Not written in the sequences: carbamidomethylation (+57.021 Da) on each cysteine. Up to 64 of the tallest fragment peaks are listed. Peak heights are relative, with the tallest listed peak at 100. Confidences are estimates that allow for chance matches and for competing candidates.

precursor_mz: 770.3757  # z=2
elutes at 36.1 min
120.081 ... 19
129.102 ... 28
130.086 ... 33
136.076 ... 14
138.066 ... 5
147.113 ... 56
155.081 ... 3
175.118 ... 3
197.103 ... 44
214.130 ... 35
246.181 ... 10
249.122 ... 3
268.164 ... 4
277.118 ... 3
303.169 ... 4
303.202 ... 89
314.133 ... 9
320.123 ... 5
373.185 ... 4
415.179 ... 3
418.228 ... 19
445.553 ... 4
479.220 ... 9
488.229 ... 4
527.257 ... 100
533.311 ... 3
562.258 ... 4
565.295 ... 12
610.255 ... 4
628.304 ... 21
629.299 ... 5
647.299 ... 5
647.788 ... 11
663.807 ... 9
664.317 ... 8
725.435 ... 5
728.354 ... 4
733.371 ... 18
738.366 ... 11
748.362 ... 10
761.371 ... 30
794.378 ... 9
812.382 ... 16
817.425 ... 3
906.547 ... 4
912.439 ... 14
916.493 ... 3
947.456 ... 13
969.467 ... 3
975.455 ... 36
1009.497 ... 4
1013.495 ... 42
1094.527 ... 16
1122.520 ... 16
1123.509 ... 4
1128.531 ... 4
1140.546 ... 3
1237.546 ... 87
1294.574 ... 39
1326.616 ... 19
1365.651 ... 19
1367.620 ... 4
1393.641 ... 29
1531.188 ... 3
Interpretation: GRPTDTPSYFN[Deamidated]GVK
Posterior probability: 99%
PTMs: deamidation on N11 | Molecular formula: C68H102N18O23 | Cleavages seen: 10 of 13 | Protein match: Mitogen-activated protein kinase kinase kinase 14 (MAP3K14, Q99558) | Position in protein: 849-862 | Protein's organism: Homo sapiens | Stretches of unproven order: G1-R2, P3-T4, P7-S8
Annotated peaks:
120.081 ... 19 <imm F>
129.102 ... 28 <y(1)-H2O>
130.086 ... 33 <y(1)-NH3>
136.076 ... 14 <imm Y>
138.066 ... 5 <unknown>
147.113 ... 56 <y(1)>
155.081 ... 3 <unknown>
175.118 ... 3 <unknown>
197.103 ... 44 <b(2)-NH3>
214.130 ... 35 <b(2)>
246.181 ... 10 <y(2)>
249.122 ... 3 <unknown>
268.164 ... 4 <unknown>
277.118 ... 3 <unknown>
303.169 ... 4 <unknown>
303.202 ... 89 <y(3)>
314.133 ... 9 <int(PTD)>
320.123 ... 5 <int(FN[Deamidated]G)>
373.185 ... 4 <unknown>
415.179 ... 3 <int(PTDT)>
418.228 ... 19 <y(4)>
445.553 ... 4 <unknown>
479.220 ... 9 <b(9)-H2O^2>
488.229 ... 4 <b(9)^2>
527.257 ... 100 <b(5)>
533.311 ... 3 <unknown>
562.258 ... 4 <unknown>
565.295 ... 12 <y(5)>
610.255 ... 4 <unknown>
628.304 ... 21 <b(6)>
629.299 ... 5 <unknown>
647.299 ... 5 <unknown>
647.788 ... 11 <b(12)^2>
663.807 ... 9 <y(12)^2>
664.317 ... 8 <unknown>
725.435 ... 5 <unknown>
728.354 ... 4 <y(6)>
733.371 ... 18 <unknown>
738.366 ... 11 <unknown>
748.362 ... 10 <unknown>
761.371 ... 30 <prec-H2O^2>
794.378 ... 9 <b(8)-H2O>
812.382 ... 16 <b(8)>
817.425 ... 3 <unknown>
906.547 ... 4 <unknown>
912.439 ... 14 <y(8)>
916.493 ... 3 <unknown>
947.456 ... 13 <a(9)>
969.467 ... 3 <unknown>
975.455 ... 36 <b(9)>
1009.497 ... 4 <unknown>
1013.495 ... 42 <y(9)>
1094.527 ... 16 <a(10)>
1122.520 ... 16 <b(10)>
1123.509 ... 4 <unknown>
1128.531 ... 4 <y(10)>
1140.546 ... 3 <unknown>
1237.546 ... 87 <b(11)>
1294.574 ... 39 <b(12)>
1326.616 ... 19 <y(12)>
1365.651 ... 19 <unknown>
1367.620 ... 4 <unknown>
1393.641 ... 29 <b(13)>
1531.188 ... 3 <unknown>

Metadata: The sample was taken from Homo sapiens. Digested with trypsin. Fragmented by HCD.